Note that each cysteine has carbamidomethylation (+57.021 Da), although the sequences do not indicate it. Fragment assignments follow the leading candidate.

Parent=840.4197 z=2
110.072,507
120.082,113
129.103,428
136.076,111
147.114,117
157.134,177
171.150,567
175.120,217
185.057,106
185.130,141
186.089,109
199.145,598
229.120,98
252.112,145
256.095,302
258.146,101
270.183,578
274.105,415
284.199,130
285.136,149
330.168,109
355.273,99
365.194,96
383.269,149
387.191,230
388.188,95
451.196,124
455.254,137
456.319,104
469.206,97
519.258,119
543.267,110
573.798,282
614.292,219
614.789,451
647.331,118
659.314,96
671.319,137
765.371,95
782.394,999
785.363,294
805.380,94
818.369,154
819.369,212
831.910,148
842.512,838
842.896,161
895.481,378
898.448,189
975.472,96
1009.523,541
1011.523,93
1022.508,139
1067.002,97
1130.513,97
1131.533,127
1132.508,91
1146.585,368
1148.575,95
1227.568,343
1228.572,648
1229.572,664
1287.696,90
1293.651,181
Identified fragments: 175.120 y1 +R, 543.267 y5, 782.394 y8 +PAA, 895.481 y9 +L, 1009.523 y10 +N, 1146.585 y11 +H, 573.798 y11²⁺, 1293.651 y12 +F, 647.331 y12²⁺, 274.105 b3 +DSA, 387.191 b4 +L, 671.319 b6 +FH, 785.363 b7 +N, 898.448 b8 +L, 765.371 y8-NH3, 185.057 b2-H2O, 256.095 b3-H2O, 831.910 parent-NH3²⁺, 365.194 int HNL, 110.072 H immonium, 120.082 F immonium
Proposed sequence: DSALFHNLPAASHSGR
Est. probability: 0.99
Other candidates: nothing close
Elemental formula: C72H110N24O23
Calculated mass: 1678.8176 Da

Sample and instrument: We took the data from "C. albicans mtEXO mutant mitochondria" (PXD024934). Species: Candida albicans. Conditions of this sample: material: isolated mitochondria; extract: FASP trypsin digest. Protease for the digest: trypsin. Instrument: LTQ Orbitrap Elite; fragmentation: HCD.